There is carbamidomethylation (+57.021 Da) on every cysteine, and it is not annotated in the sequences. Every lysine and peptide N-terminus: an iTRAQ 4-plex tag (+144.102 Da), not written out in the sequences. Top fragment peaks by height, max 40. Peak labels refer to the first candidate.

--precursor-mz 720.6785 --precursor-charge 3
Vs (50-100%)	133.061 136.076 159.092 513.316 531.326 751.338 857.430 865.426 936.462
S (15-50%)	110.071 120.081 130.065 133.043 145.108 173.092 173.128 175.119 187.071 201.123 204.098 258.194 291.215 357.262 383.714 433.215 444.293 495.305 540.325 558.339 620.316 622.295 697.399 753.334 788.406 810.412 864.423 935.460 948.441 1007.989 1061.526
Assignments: 133.061 y1, 204.098 y2, 258.194 b1, 357.262 b2, 444.293 b3, 531.326 b4, 788.406 b6, 948.441 b7, 1061.526 b8, 187.071 y2-NH3, 513.316 b4-H2O, 133.043 imm(C(cam)), 136.076 imm(Y), 159.092 imm(W), 145.108 intact tag
Plausible peptides:
* LVSSPCCIVTSTYGWTAN (near certain, 99%)
Modifications: only the fixed ones; Molecular formula: C91[13C]3H146N23[15N]O30S2; Precursor mass error: -0.6 ppm; Cleavages seen: 9 of 17; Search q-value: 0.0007; From protein: Heat shock protein HSP 90-beta (Hsp90ab1, P11499); Residues: 584-601; Taxon: Mus musculus

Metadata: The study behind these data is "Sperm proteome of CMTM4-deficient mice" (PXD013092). Species of origin: Mus musculus. Sample details: material: sperm; itraq mix: Cmtm4 knockout and wild type. For digestion, trypsin was used. Mass spectrometer used: Q Exactive.